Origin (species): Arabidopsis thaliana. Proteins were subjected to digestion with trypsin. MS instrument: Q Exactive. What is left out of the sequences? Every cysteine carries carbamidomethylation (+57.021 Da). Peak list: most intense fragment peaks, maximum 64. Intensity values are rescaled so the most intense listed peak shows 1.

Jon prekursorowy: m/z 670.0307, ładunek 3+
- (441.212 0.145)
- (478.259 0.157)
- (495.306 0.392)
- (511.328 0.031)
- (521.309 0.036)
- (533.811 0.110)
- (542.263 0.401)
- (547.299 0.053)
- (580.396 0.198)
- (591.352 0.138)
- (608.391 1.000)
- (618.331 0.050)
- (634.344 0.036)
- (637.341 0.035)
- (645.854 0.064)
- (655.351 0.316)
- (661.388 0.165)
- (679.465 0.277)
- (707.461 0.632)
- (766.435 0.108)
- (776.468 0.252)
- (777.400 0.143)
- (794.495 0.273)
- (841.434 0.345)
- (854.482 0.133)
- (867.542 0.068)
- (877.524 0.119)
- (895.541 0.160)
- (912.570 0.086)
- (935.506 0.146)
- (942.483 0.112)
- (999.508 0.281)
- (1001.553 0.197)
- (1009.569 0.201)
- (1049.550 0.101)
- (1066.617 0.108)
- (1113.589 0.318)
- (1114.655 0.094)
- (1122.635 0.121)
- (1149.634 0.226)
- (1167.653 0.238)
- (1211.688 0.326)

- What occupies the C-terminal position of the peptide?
  K, that is, lysine.

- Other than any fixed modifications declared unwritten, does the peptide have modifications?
  Yep: oxidation on M17.

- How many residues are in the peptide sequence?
  The peptide is 18 residues long.

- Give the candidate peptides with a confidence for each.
  RPAVALVSTNGTWITFM(+15.99)K
P(correct): 99%

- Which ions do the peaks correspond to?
  441.212: y3, 495.306: b5, 533.811: b11^2, 542.263: y4, 580.396: a6, 591.352: y5-CH4SO, 608.391: b6, 637.341: y5-H2O, 655.351: y5, 679.465: a7, 707.461: b7, 776.468: b8-H2O, 794.495: b8, 841.434: y6, 867.542: a9, 877.524: b9-H2O, 895.541: b9, 935.506: y8-CH4SO, 942.483: y7, 999.508: y8, 1009.569: b10, 1049.550: y9-CH4SO, 1066.617: b11, 1149.634: b12-H2O, 1167.653: b12

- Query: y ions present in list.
  y3, y4, y5, y6, y7 and y8.

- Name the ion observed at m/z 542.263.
  m/z 542.263 is labelled y4, which refers to the last 4 residues (TFMK), charge 1+.

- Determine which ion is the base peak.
  m/z 608.391 is b6: the first 6 residues (RPAVAL), charge 1+.